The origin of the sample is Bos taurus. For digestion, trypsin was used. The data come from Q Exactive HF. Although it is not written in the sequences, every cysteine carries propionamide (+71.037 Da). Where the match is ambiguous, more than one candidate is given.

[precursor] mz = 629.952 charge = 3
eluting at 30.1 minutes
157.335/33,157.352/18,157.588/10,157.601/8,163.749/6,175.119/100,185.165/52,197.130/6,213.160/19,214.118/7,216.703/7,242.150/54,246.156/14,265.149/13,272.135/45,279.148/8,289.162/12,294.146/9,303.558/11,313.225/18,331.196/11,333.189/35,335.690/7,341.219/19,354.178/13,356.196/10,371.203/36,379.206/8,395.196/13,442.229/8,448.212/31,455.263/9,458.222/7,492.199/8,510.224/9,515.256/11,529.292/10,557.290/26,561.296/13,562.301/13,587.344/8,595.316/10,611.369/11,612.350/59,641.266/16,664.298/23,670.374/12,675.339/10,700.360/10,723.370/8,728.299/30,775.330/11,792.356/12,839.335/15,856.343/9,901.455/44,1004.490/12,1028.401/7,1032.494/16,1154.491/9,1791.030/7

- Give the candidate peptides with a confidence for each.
  GRPM(+15.99)VISSGMQSMDTM(+15.99)K, 99%

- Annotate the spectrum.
  279.148 is b5++; 294.146 is y2; 331.196 is y3-CH4SO; 335.690 is b6++; 379.206 is b7++; 395.196 is y3; 442.229 is b9-H2O++; 458.222 is b4; 510.224 is y4; 529.292 is a5; 557.290 is b5; 641.266 is y5; 664.298 is y6-CH4SO; 670.374 is b6; 728.299 is y6; 792.356 is y7-CH4SO; 839.335 is y7-NH3; 901.455 is b9; 1032.494 is b10; 1154.491 is y11-CH4SO

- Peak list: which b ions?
  b4, b5, b6, b7, b9 and b10.

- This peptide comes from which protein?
  N-acetylneuraminate-9-phosphate synthase (NANS, Q1RMX7), residues 150 to 166.

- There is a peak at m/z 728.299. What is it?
  m/z 728.299: y6, the last 6 residues (SMDTMK), charge 1+.